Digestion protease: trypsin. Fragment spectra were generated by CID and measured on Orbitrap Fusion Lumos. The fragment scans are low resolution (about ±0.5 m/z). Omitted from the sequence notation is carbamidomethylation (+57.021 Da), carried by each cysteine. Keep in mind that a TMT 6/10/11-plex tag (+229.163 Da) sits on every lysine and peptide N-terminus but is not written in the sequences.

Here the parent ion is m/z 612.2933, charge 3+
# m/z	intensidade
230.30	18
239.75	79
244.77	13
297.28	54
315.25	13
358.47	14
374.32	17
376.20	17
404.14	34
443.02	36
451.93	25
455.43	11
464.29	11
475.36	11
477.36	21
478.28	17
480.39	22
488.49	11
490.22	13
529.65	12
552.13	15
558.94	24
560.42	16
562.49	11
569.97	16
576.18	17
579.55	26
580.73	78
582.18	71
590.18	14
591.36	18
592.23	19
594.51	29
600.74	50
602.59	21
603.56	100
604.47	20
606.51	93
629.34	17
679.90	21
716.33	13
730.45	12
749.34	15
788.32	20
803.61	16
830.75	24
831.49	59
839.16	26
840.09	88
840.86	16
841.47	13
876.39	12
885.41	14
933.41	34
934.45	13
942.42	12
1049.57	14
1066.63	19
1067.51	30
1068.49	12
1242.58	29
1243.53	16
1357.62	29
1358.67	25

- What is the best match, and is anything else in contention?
  SSPQSCGPPDDFRR (prob. 99%)

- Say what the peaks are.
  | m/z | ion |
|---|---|
| 239.75 | y3^2 |
| 297.28 | y4^2 |
| 376.20 | a2 |
| 404.14 | b2 |
| 451.93 | y7^2 |
| 480.39 | y8^2 |
| 560.42 | y9^2 |
| 603.56 | y10^2 |
| 606.51 | prec-H2O^3 |
| 629.34 | b4 |
| 716.33 | b5 or y12^2 |
| 788.32 | y6-NH3 |
| 830.75 | b13^2 |
| 876.39 | b6 |
| 933.41 | b7 |
| 934.45 | b7+i |
| 1242.58 | b10 |
| 1243.53 | b10+i |
| 1357.62 | b11 |
| 1358.67 | b11+i |

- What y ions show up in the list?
  y3, y4, y7, y8, y9 and y10.

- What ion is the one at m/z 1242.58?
  The signal at m/z 1242.58 is annotated b10: the first 10 residues (SSPQSCGPPD), charge 1+.

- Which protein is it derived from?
  Probable E3 ubiquitin-protein ligase HERC4 (Herc4, Q5PQN1), residues 379 to 392; number of other genes with the same peptide: 1.